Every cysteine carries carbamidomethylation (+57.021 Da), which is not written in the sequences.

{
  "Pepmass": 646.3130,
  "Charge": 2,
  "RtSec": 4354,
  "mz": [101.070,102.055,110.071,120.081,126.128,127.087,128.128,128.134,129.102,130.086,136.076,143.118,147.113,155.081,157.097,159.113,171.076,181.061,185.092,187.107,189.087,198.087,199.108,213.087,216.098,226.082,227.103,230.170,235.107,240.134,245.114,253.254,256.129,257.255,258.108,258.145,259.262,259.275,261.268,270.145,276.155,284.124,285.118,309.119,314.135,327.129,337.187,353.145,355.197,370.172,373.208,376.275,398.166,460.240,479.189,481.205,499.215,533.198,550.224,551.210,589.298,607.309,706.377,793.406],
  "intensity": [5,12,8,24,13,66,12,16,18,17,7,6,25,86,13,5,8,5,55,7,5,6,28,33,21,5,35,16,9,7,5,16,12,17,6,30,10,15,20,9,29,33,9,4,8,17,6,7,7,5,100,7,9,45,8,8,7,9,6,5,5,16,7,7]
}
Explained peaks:
y1	147.113
y2	276.155
y3	373.208
y4	460.240
y5	607.309
y6	706.377
y7	793.406
b2	155.081
b3	284.124
b4	398.166
b5	499.215
y1-18	129.102
y1-17	130.086
y2-18	258.145
y3-18	355.197
y5-18	589.298
b5-18	481.205
a2	127.087
a3	256.129
a4	370.172
internal SP-28	157.097
internal SV-28	159.113
internal TS-18	171.076
internal SP	185.092
internal SV	187.107
internal TS	189.087
internal NT-18	198.087
internal PE-28	199.108
internal NT	216.098
internal PE	227.103
internal FS	235.107
internal SPE	314.135
imm(E)	102.055
imm(F)	120.081
Hits:
1) [Delta:H(2)C(2)]-AGENTSVFSPEK - probable
Calculated mass: 1290.6092 Da
Intensity explained: 71%
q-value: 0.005
From protein: phosphoenolpyruvate carboxykinase (GTP) (MGAL_10B018446, A0A8B6CG53)
Protein positions: 6-17

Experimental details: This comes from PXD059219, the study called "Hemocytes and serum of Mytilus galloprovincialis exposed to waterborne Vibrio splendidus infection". The origin of the sample is Mytilus galloprovincialis. Recorded for this sample: run type: fraction series; material: hemocytes; tmt mix: 5 control and 5 Vibrio splendidus infected pools; fraction: high pH fraction 1. Enzyme used for proteolysis: trypsin. Instrument of acquisition: LTQ Orbitrap Elite.